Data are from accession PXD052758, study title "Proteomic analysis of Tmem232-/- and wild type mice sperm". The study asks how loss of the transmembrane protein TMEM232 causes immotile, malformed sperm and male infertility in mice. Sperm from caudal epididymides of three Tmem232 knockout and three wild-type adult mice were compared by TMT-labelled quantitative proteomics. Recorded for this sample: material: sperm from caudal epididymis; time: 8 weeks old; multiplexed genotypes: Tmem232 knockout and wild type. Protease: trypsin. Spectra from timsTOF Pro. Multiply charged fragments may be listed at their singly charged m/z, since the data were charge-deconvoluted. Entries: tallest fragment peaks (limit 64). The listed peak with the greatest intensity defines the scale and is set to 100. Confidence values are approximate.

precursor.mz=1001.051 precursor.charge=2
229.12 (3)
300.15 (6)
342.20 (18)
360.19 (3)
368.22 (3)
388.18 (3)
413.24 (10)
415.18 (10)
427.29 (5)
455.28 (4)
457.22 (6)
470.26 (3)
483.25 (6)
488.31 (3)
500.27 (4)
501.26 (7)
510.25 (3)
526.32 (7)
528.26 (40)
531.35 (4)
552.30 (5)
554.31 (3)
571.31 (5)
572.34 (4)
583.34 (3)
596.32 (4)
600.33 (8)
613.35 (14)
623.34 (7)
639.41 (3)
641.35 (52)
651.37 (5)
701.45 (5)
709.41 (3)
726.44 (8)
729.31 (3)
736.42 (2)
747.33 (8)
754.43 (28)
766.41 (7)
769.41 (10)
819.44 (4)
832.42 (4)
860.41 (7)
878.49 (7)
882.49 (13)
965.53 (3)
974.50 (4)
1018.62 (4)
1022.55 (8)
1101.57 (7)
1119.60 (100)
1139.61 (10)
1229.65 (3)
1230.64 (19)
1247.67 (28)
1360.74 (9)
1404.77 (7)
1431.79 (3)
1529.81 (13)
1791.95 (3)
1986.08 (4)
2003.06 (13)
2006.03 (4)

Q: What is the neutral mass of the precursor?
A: From (m/z − 1.00728) × 2 we get 2000.087 Da.

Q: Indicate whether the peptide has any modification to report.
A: Negative.

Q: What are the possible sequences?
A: LDLIDAIQPGSINYDLLK - 99%

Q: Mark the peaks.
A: 488.31 -> y4; 651.37 -> y5; 878.49 -> y7; 965.53 -> y8; 1022.55 -> y9; 1119.60 -> y10; 1247.67 -> y11; 1360.74 -> y12; 1431.79 -> y13; 229.12 -> b2; 342.20 -> b3; 455.28 -> b4; 641.35 -> b6; 754.43 -> b7; 882.49 -> b8; 1229.65 -> y11-18; 1230.64 -> y11-17; 552.30 -> b5-18; 623.34 -> b6-18; 736.42 -> b7-18; 427.29 -> a4; 613.35 -> a6; 726.44 -> a7; 413.24 -> int LIDA; 457.22 -> int DLID

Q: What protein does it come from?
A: Plastin-2 (Lcp1, Q61233), residues 553 to 570.